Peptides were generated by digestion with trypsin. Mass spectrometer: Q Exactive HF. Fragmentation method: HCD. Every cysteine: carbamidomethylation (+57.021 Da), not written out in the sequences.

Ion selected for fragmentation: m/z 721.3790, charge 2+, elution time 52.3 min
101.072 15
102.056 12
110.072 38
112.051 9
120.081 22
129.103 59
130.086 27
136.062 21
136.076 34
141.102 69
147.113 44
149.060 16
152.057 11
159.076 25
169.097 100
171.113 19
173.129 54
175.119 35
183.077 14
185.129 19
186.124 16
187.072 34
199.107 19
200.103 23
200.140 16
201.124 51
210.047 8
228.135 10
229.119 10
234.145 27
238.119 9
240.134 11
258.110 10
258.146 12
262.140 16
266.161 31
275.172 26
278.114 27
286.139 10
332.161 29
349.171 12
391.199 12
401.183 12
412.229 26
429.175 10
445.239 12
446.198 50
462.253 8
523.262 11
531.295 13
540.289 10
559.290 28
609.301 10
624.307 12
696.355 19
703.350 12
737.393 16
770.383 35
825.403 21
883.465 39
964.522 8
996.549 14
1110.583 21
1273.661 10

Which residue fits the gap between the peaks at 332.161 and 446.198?
Delta = 114.037; match: asparagine (N) (residue mass 114.043).

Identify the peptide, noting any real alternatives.
- PAYNIITEQHKQ (confident)

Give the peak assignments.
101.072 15 Imm-Q
102.056 12 Imm-E
110.072 38 Imm-H
112.051 9 n/a
120.081 22 n/a
129.103 59 n/a
130.086 27 n/a
136.062 21 n/a
136.076 34 Imm-Y
141.102 69 a2
147.113 44 n/a
149.060 16 n/a
152.057 11 n/a
159.076 25 n/a
169.097 100 b2
171.113 19 n/a
173.129 54 n/a
175.119 35 n/a
183.077 14 n/a
185.129 19 n/a
186.124 16 n/a
187.072 34 n/a
199.107 19 n/a
200.103 23 n/a
200.140 16 n/a
201.124 51 n/a
210.047 8 n/a
228.135 10 n/a
229.119 10 n/a
234.145 27 n/a
238.119 9 n/a
240.134 11 n/a
258.110 10 n/a
258.146 12 y2-NH3
262.140 16 n/a
266.161 31 n/a
275.172 26 y2
278.114 27 n/a
286.139 10 n/a
332.161 29 b3
349.171 12 n/a
391.199 12 int(YNI)
401.183 12 n/a
412.229 26 y3
429.175 10 b4-NH3
445.239 12 n/a
446.198 50 b4
462.253 8 n/a
523.262 11 y4-NH3
531.295 13 a5
540.289 10 y4
559.290 28 b5
609.301 10 n/a
624.307 12 n/a
696.355 19 n/a
703.350 12 n/a
737.393 16 n/a
770.383 35 y6
825.403 21 n/a
883.465 39 y7
964.522 8 n/a
996.549 14 y8
1110.583 21 y9
1273.661 10 y10

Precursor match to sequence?
Since the calculated m/z is 721.3753, the error works out to +5.1 ppm.

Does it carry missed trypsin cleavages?
Missed cleavage count: 1; located after K11.